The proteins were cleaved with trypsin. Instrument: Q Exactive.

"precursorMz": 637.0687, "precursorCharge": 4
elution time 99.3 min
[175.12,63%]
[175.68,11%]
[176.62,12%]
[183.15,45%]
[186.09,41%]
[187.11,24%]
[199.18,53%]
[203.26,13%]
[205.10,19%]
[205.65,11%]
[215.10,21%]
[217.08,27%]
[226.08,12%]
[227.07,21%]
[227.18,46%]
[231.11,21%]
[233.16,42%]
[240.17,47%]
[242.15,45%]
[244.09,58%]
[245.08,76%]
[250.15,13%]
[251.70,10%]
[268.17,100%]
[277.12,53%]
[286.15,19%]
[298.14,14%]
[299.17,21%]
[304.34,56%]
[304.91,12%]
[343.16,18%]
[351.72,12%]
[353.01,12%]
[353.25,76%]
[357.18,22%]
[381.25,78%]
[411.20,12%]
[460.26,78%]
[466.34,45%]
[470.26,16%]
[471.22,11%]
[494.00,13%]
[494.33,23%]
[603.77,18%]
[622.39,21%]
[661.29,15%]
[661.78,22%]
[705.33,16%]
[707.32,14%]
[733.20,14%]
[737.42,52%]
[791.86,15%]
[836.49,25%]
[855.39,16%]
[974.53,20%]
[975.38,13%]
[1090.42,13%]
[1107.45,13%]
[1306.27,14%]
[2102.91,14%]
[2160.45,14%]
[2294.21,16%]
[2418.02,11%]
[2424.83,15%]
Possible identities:
#1 GPILLQDVQFLDEMSHFDRER (high)
Modifications: none; Theoretical neutral mass: 2544.2431 Da; Error: +1.0 ppm; Share of listed intensity explained: 44%; Cleavages seen: 10 of 20; Measured neutral mass: 2544.246 Da
Peak labels: 175.12 is y1 | 460.26 is y3 | 603.77 is y9 2+ | 661.29 is y10 2+ | 855.39 is y13 2+ | 268.17 is b3 | 381.25 is b4 | 494.33 is b5 | 622.39 is b6 | 737.42 is b7 | 836.49 is b8 | 286.15 is y2-H2O | 705.33 is y5-NH3 | 250.15 is b3-H2O | 240.17 is a3 | 353.25 is a4 | 466.34 is a5 | 343.16 is int. QDV | 357.18 is int. LQD | 470.26 is int. LLQD | 471.22 is int. QDVQ | 661.78 is y10 2+ isotope